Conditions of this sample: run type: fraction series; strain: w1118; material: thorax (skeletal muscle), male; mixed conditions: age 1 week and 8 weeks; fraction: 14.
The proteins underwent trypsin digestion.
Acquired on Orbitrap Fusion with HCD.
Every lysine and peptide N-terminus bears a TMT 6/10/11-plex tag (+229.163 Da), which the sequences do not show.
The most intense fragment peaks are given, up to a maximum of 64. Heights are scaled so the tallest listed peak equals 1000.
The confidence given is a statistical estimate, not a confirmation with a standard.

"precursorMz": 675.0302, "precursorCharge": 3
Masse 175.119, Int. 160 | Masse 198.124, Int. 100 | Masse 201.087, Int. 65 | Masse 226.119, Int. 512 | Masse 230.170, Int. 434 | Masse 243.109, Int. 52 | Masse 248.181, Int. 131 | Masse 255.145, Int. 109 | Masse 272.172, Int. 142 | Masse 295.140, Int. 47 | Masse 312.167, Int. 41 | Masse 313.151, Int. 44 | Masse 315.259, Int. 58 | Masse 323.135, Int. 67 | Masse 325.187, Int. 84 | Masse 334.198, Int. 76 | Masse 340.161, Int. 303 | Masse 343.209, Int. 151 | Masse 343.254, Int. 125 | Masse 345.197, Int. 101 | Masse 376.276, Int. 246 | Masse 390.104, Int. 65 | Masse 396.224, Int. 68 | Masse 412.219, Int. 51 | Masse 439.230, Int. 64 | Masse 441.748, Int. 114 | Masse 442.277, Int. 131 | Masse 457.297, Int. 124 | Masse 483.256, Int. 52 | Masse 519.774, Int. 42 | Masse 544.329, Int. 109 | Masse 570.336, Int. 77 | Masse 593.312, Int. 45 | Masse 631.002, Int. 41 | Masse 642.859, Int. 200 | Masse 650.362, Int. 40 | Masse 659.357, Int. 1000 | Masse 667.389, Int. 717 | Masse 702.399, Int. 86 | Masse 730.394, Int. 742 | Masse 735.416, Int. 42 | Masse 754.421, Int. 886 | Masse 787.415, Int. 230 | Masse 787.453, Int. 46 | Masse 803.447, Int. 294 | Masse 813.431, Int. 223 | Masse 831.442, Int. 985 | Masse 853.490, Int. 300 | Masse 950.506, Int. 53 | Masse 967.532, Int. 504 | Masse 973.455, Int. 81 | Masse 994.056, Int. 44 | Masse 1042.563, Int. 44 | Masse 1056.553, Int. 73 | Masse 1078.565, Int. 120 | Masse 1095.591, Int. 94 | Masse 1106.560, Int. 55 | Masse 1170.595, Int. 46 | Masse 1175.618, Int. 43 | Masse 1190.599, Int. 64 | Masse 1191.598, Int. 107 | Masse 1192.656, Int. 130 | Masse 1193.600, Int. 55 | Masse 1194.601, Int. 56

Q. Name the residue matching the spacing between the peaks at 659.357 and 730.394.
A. The gap equals 71.037 and corresponds to alanine (A), which has a residue mass of 71.037.

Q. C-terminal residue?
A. Arginine, R.

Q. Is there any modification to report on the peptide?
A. No modifications to list.

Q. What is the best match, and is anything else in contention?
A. LNSDATPQNVSPQVAPR - firm

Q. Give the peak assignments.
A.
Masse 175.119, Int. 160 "y1" | Masse 198.124, Int. 100 "internal-PQ-CO" | Masse 201.087, Int. 65 "?" | Masse 226.119, Int. 512 "internal-PQ" | Masse 230.170, Int. 434 "intact tag" | Masse 243.109, Int. 52 "internal-QN" | Masse 248.181, Int. 131 "?" | Masse 255.145, Int. 109 "y2-NH3" | Masse 272.172, Int. 142 "y2" | Masse 295.140, Int. 47 "internal-SPQ-H2O" | Masse 312.167, Int. 41 "?" | Masse 313.151, Int. 44 "internal-SPQ" | Masse 315.259, Int. 58 "a1" | Masse 323.135, Int. 67 "?" | Masse 325.187, Int. 84 "internal-PQV" | Masse 334.198, Int. 76 "y6++" | Masse 340.161, Int. 303 "internal-PQN" | Masse 343.209, Int. 151 "y3" | Masse 343.254, Int. 125 "b1" | Masse 345.197, Int. 101 "?" | Masse 376.276, Int. 246 "?" | Masse 390.104, Int. 65 "?" | Masse 396.224, Int. 68 "internal-PQVA" | Masse 412.219, Int. 51 "internal-VSPQ" | Masse 439.230, Int. 64 "internal-PQNV" | Masse 441.748, Int. 114 "?" | Masse 442.277, Int. 131 "y4" | Masse 457.297, Int. 124 "b2" | Masse 483.256, Int. 52 "?" | Masse 519.774, Int. 42 "?" | Masse 544.329, Int. 109 "b3" | Masse 570.336, Int. 77 "y5" | Masse 593.312, Int. 45 "?" | Masse 631.002, Int. 41 "?" | Masse 642.859, Int. 200 "?" | Masse 650.362, Int. 40 "y6-NH3" | Masse 659.357, Int. 1000 "b4" | Masse 667.389, Int. 717 "y6" | Masse 702.399, Int. 86 "a5" | Masse 730.394, Int. 742 "b5" | Masse 735.416, Int. 42 "?" | Masse 754.421, Int. 886 "y7" | Masse 787.415, Int. 230 "?" | Masse 787.453, Int. 46 "?" | Masse 803.447, Int. 294 "a6" | Masse 813.431, Int. 223 "b6-H2O" | Masse 831.442, Int. 985 "b6" | Masse 853.490, Int. 300 "y8" | Masse 950.506, Int. 53 "y9-NH3" | Masse 967.532, Int. 504 "y9" | Masse 973.455, Int. 81 "?" | Masse 994.056, Int. 44 "?" | Masse 1042.563, Int. 44 "?" | Masse 1056.553, Int. 73 "b8" | Masse 1078.565, Int. 120 "y10-NH3" | Masse 1095.591, Int. 94 "y10" | Masse 1106.560, Int. 55 "?" | Masse 1170.595, Int. 46 "b9" | Masse 1175.618, Int. 43 "y11-NH3" | Masse 1190.599, Int. 64 "?" | Masse 1191.598, Int. 107 "?" | Masse 1192.656, Int. 130 "?" | Masse 1193.600, Int. 55 "?" | Masse 1194.601, Int. 56 "?"

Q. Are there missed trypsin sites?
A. None were missed.